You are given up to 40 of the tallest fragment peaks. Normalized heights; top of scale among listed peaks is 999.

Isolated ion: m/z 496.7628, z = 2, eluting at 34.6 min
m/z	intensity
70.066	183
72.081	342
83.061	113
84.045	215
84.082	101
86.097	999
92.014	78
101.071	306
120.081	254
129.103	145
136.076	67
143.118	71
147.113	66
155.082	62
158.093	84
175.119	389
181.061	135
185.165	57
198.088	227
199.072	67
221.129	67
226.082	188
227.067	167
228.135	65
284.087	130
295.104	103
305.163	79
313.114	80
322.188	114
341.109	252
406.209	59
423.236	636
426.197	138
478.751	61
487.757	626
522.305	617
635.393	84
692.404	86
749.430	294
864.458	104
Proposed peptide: QDGGLVTFR - firm, 99%
Modified residues: none
Chemical formula: C43H69N13O14
Calculated monoisotopic mass: 991.5087 Da
Mass error: +2.4 ppm
Cleavages seen: 8 of 8
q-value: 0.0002
Precursor neutral mass: 991.511 Da
Order not shown by the fragments: none
Peak annotations: imm. L/I at 86.097; y3 at 423.236; precursor-H2O(2+) at 487.757; y4 at 522.305; y1 at 175.119; imm. V at 72.081; a1 at 101.071; y7 at 749.430; imm. F at 120.081; b4-NH3 at 341.109; imm. Q-NH3 at 84.045; b2-H2O at 226.082; b2-NH3 at 227.067; b3-NH3 at 284.087; y2 at 322.188; y8 at 864.458; y6 at 692.404; y5 at 635.393; y1-NH3 at 158.093; y2-NH3 at 305.163; int(GGL) at 228.135; y3-NH3 at 406.209

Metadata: Sample from Sus scrofa domesticus. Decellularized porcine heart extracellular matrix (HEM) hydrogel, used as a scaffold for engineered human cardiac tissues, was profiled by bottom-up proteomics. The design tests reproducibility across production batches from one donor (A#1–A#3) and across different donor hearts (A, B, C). Recorded for this sample: material: decellularized heart extracellular matrix hydrogel. Proteins were digested with trypsin. Instrument: Q Exactive HF, HCD.